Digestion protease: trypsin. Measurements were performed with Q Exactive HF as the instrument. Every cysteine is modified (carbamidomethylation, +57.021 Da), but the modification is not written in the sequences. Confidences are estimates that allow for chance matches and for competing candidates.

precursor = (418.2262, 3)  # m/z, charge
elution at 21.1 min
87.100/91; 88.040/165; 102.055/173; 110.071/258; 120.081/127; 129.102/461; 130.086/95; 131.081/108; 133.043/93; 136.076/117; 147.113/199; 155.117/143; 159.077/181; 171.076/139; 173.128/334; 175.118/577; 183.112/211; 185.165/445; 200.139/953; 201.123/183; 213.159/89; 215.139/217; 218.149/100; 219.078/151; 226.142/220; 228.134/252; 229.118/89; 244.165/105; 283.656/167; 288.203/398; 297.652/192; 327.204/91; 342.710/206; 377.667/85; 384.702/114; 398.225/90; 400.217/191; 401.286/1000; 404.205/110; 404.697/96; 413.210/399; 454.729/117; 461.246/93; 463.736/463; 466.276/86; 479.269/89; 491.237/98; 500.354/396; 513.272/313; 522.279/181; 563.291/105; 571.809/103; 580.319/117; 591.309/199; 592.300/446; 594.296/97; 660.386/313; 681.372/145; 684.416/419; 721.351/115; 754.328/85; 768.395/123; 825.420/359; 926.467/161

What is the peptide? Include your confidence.
NLVTGSTNYKR, firm

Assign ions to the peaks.
y(1) +R = 175.12, y(3) +YK = 466.28, y(4) +N = 580.32, y(5) +T = 681.37, y(6) +S = 768.40, y(6) 2+ = 384.70, y(7) +G = 825.42, y(7) 2+ = 413.21, y(8) +T = 926.47, y(8) 2+ = 463.74, y(9) 2+ +V = 513.27, b(2) +NL = 228.13, b(3) +V = 327.20, y(4)-NH3 = 563.29, y(7)-H2O 2+ = 404.21, y(7)-NH3 2+ = 404.70, y(8)-H2O 2+ = 454.73, a(2) = 200.14, imm Y = 136.08

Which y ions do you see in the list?
y1, y3, y4, y5, y6, y7, y8 and y9.

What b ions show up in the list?
b2 and b3.